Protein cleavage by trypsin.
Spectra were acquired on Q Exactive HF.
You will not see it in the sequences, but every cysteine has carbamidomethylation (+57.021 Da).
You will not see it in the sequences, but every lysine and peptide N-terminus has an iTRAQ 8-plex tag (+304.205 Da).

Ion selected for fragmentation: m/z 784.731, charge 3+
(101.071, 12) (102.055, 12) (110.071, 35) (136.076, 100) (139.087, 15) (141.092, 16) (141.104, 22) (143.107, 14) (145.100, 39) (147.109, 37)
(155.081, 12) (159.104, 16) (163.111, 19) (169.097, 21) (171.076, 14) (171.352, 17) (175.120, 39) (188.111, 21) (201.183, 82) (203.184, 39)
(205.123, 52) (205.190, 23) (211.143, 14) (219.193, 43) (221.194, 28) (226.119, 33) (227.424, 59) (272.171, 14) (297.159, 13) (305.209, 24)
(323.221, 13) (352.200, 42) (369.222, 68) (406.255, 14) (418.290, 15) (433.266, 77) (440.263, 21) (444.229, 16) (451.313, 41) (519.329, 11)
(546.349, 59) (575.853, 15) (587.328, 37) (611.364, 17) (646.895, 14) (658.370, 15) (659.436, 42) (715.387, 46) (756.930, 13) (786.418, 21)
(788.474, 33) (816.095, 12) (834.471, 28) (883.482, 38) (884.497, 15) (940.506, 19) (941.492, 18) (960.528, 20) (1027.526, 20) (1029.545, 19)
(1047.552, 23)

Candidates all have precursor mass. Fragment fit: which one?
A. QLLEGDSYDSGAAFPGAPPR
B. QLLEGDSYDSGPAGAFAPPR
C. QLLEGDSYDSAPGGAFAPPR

B

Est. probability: 99%
Peak labels:
136.076	imm. Y
433.266	b1
369.222	y3
546.349	b2
715.387	y7
352.200	y3-NH3
659.436	b3
175.120	y1
883.482	y9
587.328	y5
788.474	b4
226.119	internal-GPA
305.209	tag ion
1047.552	b7
440.263	y4
169.097	internal-PA
786.418	y8
1027.526	y11
960.528	b6
940.506	y10
1029.545	b7-H2O
658.370	y6
272.171	y2
155.081	internal-GP
102.055	imm. E
101.071	imm. Q